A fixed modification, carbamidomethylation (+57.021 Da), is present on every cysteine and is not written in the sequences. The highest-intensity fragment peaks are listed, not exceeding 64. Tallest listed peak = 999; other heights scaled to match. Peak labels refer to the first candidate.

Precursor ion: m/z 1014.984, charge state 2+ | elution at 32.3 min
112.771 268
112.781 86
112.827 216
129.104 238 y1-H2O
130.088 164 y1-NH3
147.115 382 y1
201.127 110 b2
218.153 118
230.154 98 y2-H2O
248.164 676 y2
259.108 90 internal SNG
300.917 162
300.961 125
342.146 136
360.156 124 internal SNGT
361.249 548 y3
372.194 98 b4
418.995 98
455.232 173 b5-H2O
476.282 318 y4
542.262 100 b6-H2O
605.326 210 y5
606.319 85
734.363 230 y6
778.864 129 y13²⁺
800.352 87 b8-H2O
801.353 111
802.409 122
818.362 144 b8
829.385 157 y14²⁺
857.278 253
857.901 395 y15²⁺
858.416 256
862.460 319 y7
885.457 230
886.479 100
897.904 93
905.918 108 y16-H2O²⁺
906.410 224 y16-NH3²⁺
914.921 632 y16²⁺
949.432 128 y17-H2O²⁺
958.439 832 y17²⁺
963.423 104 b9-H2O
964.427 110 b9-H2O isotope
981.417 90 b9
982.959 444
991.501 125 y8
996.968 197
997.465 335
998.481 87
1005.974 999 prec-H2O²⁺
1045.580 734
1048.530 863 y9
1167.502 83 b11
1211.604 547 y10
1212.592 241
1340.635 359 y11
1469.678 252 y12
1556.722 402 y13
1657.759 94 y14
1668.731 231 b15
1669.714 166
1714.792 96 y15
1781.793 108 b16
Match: ISNGTSEEYGEKEEDLTK (confidence 99%)
PTMs: none
Elemental formula: C84H133N21O37
Monoisotopic mass: 2027.9171 Da
Explained intensity: 71%
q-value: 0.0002
Species: Brochothrix thermosphacta

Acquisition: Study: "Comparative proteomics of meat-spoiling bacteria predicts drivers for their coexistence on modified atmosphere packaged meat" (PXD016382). The sample: material: bacterial cells; medium: meat simulation medium; time: exponential growth phase. Proteolysis was carried out with trypsin. Instrument and fragmentation method: Q Exactive HF-X, HCD.